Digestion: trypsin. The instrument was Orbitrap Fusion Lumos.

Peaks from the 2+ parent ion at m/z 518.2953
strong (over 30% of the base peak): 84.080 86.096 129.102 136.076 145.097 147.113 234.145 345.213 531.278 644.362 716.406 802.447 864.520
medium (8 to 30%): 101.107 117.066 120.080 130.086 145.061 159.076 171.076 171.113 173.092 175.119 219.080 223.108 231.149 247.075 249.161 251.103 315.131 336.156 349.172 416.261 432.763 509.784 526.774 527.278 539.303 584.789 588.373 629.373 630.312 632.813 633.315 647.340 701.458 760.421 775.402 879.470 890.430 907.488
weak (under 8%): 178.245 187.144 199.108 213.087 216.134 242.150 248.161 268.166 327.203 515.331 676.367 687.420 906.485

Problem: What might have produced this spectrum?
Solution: KFLQGIN[Deamidated]SK (prob. 0.99)

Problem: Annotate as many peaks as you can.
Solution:
y1-H2O	129.102
y2	234.145
K-NH3 immonium	84.080
L/I immonium	86.096
y1	147.113
b7	802.447
y8	907.488
y3	349.172
y7	760.421
y1-NH3	130.086
F immonium	120.080
prec-NH3 2+	509.784
y6	647.340
a1	101.107
y6-NH3	630.312
y2-H2O	216.134
b6	687.420

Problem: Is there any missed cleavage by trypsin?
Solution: 1 left uncut: after K1.

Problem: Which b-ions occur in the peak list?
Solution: b6 and b7.

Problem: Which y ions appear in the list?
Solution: y1, y2, y3, y6, y7 and y8.

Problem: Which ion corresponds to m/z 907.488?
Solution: The peak at m/z 907.488 belongs to y8, i.e. the last 8 residues (FLQGINSK), charge 1+.